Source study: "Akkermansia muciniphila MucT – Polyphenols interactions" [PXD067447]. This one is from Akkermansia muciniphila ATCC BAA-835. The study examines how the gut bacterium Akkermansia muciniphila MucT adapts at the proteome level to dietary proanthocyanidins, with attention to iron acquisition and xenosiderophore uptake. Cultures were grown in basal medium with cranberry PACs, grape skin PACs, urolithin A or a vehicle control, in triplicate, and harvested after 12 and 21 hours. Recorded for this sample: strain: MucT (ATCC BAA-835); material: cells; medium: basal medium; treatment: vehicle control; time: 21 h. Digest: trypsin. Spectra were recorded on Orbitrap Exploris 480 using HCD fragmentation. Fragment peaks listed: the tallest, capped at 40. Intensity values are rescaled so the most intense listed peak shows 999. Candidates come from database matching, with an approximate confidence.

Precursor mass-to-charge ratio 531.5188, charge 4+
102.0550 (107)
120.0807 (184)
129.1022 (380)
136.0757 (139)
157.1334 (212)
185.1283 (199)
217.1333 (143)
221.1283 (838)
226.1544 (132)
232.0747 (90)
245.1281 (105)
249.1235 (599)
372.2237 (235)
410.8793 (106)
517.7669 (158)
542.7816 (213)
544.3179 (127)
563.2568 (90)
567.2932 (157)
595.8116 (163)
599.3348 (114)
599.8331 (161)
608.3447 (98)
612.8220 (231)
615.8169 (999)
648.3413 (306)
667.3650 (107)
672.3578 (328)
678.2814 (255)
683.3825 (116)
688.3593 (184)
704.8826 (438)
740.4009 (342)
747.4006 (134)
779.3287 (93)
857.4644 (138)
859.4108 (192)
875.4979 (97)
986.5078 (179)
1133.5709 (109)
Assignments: 129.10: y1-H2O, 678.28: b6, 120.08: imm(F), 599.83: y10-NH3 2+, 136.08: imm(Y), 544.32: y9 2+, 683.38: y6, 599.33: y10-H2O 2+, 102.06: imm(E), 608.34: y10 2+, 779.33: b7, 563.26: b5
Candidates:
  SRFDGDTEQYLKTLHGQK (0.90)
Theoretical neutral mass: 2122.0443 Da
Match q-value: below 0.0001
From protein: PpiC-type peptidyl-prolyl cis-trans isomerase (Amuc_0167, B2ULW7)
Species: Akkermansia muciniphila
Neutral mass: 2122.046 Da